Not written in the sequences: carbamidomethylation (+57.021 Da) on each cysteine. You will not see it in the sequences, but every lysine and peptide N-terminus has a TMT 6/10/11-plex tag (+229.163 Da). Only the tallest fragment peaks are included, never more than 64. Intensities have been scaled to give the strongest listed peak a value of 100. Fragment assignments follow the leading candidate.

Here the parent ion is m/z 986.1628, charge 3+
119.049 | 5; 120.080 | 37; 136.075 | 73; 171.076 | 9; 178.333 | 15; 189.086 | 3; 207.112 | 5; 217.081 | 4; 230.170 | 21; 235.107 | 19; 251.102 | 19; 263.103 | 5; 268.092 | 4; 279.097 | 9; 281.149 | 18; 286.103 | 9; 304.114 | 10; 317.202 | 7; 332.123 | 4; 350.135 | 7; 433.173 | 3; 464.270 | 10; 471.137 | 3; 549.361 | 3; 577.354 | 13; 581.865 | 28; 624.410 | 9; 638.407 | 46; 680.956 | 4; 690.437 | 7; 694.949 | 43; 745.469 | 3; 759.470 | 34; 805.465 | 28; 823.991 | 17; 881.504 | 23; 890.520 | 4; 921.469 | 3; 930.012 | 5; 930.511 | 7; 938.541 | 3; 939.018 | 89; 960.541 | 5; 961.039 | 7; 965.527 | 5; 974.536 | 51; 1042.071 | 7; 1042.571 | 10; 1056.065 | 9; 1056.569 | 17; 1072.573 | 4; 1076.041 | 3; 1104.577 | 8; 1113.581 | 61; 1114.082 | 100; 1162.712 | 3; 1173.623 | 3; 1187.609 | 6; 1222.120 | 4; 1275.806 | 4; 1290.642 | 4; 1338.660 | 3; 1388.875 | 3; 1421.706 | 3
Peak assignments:
281.149	y(2)
317.202	b(1)
464.270	b(2)
577.354	b(3)
690.437	b(4)
805.465	b(5)
1162.712	b(6)
581.865	b(6)++
1275.806	b(7)
638.407	b(7)++
694.949	b(8)++
759.470	b(9)++
823.991	b(10)++
881.504	b(11)++
939.018	b(12)++
974.536	b(13)++
1056.065	b(14)++
1113.581	b(15)++
1338.660	b(19)++
930.012	b(12)-H2O++
930.511	b(12)-NH3++
965.527	b(13)-H2O++
1104.577	b(15)-H2O++
1222.120	b(17)-NH3++
549.361	a(3)
171.076	ST-H2O internal
189.086	ST internal
207.112	AY-CO internal
217.081	TD internal
235.107	AY internal
251.102	YD-CO internal
263.103	DF internal
279.097	YD internal
286.103	STD-H2O internal
304.114	STD internal
350.135	DAY internal
120.080	imm F
136.075	imm Y
230.170	tag ion
1056.569	b(14)++ isotope
1114.082	b(15)++ isotope
Putative peptide: SFILDKIIEEDDAYDFSTDYV, 99%
Chemical formula: C130[13C]8H204N24[15N]2O45; Theoretical neutral mass: 2955.4683 Da; Mass error: -0.6 ppm; Matched intensity: 88%; Bond coverage: 16 of 20; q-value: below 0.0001; Source protein: Guanine nucleotide-binding protein-like 3 (GNL3, Q9BVP2); Protein positions: 529-549; Taxon: Homo sapiens; Measured neutral mass: 2955.467 Da; Order not shown by the fragments: F16-D19, Y20-V21

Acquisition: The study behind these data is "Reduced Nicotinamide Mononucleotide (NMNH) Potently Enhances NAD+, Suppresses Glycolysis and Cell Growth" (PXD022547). Source species: Homo sapiens. Sample details: material: cultured cells. Digestion enzyme: trypsin. Spectra were recorded on Orbitrap Fusion Lumos using HCD fragmentation.